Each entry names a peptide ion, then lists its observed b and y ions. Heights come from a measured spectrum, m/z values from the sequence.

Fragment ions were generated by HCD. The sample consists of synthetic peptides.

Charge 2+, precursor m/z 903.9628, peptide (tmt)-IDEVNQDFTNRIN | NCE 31
343.254	461	b1
458.281	922	b2
587.324	461	b3
686.392	230	b4
764.405	768	y6
781.394	999	b11++
800.435	154	b5
837.936	461	b12++
928.494	77	b6
1043.521	461	b7

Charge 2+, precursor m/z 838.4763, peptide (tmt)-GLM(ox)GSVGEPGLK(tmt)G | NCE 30
287.192	80	b1
400.276	180	b2
433.297	190	y2
546.381	50	y3
547.311	90	b3
603.403	30	y4
604.333	30	b4
691.365	90	b5
700.456	999	y5
790.433	140	b6
800.960	300	b12++
847.455	50	b7
886.520	290	y7
976.497	450	b8
985.588	110	y8
1072.620	50	y9
1129.641	150	y10
1243.655	60	b11
1276.677	60	y11
1389.761	10	y12

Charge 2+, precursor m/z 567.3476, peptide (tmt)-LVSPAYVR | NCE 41
175.119	999	y1
274.187	90	y2
303.174	10	y5++
343.254	639	b1
442.323	470	b2
529.355	699	b3
605.341	260	y5
626.407	20	b4
692.373	270	y6
697.445	859	b5
791.441	370	y7
860.508	250	b6

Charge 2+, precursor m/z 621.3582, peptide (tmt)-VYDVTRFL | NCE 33
132.102	30	y1
279.170	180	y2
329.239	310	b1
435.271	30	y3
482.277	619	b6++
492.302	80	b2
536.319	50	y4
555.811	130	b7++
607.329	999	b3
635.388	879	y5
706.397	260	b4
750.414	80	y6
807.445	110	b5
913.478	260	y7